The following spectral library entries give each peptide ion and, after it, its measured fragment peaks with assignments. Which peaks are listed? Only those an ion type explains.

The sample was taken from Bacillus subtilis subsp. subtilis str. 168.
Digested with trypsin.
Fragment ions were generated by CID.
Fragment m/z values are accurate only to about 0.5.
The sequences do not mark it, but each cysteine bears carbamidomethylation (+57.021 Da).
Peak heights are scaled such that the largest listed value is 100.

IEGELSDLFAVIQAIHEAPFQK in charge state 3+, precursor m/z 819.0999
243.10|2 b2;
429.10|3 b4;
519.33|2 y4;
726.65|5 y13++;
857.36|4 b8;
914.27|11 y16++;
957.84|35 y17++;
1014.39|26 y18++;
1078.87|6 y19++;
1107.41|100 y20++;
1171.94|13 y21++
Estimated probability: 99%

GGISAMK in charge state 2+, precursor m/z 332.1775
115.08|3 b2;
129.08|6 y1-H2O;
147.06|12 y1;
200.09|7 a3;
228.10|19 b3;
275.16|42 y5++;
297.04|5 b4-H2O;
323.23|32 prec-H2O++;
349.15|18 y3;
386.19|4 b5;
436.20|100 y4;
517.30|13 b6;
549.33|27 y5
Estimated probability: 99%

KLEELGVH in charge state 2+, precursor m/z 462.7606
156.05|17 y1;
225.11|4 b2-NH3;
294.12|10 y3-H2O;
312.11|5 y3;
425.30|11 y4;
454.12|100 prec-H2O++;
482.30|6 b4-H2O;
554.38|8 y5;
595.37|8 b5-H2O;
613.43|5 b5;
665.43|6 y6-H2O;
683.39|32 y6;
684.38|5 y6 isotope;
751.57|6 b7-H2O;
769.49|42 b7;
770.50|10 b7 isotope;
796.51|38 y7;
797.44|8 y7 isotope
Estimated probability: 99%